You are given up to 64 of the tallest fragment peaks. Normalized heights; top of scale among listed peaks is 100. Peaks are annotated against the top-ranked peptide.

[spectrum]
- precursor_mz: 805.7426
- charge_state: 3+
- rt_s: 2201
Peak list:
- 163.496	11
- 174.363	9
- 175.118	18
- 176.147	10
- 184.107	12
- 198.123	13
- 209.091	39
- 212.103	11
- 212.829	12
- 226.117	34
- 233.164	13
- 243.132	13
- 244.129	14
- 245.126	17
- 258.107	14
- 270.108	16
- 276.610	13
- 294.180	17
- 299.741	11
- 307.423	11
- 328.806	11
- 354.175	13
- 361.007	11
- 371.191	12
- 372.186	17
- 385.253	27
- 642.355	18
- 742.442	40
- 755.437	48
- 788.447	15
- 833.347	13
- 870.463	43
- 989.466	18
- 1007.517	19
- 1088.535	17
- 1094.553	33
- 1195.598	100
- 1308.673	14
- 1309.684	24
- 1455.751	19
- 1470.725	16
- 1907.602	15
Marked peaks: 175.12 (y1), 226.12 (b2-NH3), 243.13 (internal-EL), 258.11 (internal-EQ), 354.18 (b3-H2O), 371.19 (internal-LEQ), 372.19 (b3), 385.25 (y3), 642.36 (y5), 755.44 (y6), 870.46 (y7), 1007.52 (y8), 1094.55 (y9), 1195.60 (y10), 1308.67 (y11), 1455.75 (y12)
Best match: NKELEQFAFITSHDLQEPLR
ID confidence: confident
PTMs: none
Monoisotopic mass: 2414.2230 Da
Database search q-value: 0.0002
Source protein: histidine kinase (Fjoh_3133, A5FF67)
Protein positions: 311-330
Organism: Flavobacterium johnsoniae

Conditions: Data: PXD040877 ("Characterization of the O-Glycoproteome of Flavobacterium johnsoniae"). Derived from Flavobacterium johnsoniae UW101. Conditions of this sample: strain: UW101; material: soluble fraction; extract: SDS-PAGE gel bands, trypsin digest. Proteolytic enzyme: trypsin. Analysis was carried out on Orbitrap Fusion Lumos.